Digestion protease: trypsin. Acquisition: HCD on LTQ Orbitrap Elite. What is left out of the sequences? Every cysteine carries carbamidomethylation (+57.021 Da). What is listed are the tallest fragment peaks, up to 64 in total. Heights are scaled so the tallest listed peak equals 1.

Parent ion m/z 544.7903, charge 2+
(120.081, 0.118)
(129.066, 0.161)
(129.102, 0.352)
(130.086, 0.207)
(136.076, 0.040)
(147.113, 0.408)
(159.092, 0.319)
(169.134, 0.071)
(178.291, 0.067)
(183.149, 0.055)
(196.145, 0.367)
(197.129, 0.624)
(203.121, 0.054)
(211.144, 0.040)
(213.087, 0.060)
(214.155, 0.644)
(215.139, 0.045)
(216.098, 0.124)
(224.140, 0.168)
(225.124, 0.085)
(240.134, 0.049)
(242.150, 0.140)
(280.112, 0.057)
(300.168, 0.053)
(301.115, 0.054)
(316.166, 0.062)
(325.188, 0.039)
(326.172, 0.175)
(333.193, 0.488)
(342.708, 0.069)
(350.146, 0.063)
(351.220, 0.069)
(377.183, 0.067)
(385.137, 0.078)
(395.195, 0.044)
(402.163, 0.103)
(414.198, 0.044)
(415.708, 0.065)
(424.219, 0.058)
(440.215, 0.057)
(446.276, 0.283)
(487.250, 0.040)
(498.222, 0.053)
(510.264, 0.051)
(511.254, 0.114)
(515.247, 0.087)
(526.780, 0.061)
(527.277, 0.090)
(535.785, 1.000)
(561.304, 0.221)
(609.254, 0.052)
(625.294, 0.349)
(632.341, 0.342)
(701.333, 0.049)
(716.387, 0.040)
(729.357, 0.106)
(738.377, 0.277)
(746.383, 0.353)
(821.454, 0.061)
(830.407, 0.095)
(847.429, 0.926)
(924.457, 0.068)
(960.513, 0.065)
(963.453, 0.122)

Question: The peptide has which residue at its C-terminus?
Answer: That is lysine (K).

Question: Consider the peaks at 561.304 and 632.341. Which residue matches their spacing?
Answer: Difference 71.037, in line with alanine (A) (residue mass 71.037).

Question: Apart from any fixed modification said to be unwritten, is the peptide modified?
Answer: No, none to report.

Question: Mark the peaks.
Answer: 129.102 = y1-H2O+, 130.086 = y1-NH3+, 147.113 = y1+, 159.092 = imm. W, 197.129 = internal IT-H2O, 214.155 = a2+, 215.139 = internal IT, 216.098 = internal TN, 224.140 = b2-H2O+, 225.124 = b2-NH3+, 242.150 = b2+, 301.115 = internal NAD, 316.166 = y2-NH3+, 325.188 = b3-H2O+, 326.172 = b3-NH3+, 333.193 = y2+, 402.163 = internal TNAD, 414.198 = internal NADL, 415.708 = y7-NH3++, 424.219 = y7++, 440.215 = b4-NH3+, 446.276 = y3+, 510.264 = b5-H2O+, 511.254 = b5-NH3+, 535.785 = precursor-H2O++, 561.304 = y4+, 625.294 = b6-H2O+, 632.341 = y5+, 729.357 = y6-NH3+, 738.377 = b7-H2O+, 746.383 = y6+, 830.407 = y7-NH3+, 847.429 = y7+, 924.457 = b8-H2O+, 960.513 = y8+

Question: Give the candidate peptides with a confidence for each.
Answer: QITNADLWK
Confidence: very strong, 99%
Competing matches: none close

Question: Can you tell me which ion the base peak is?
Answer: Peak at m/z 535.785, assigned precursor-H2O++: the whole peptide after loss of water.

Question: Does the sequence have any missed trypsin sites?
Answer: None present.

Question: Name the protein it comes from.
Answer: Tudor domain-containing protein 7 (Tdrd7, Q8K1H1), residues 823 to 831.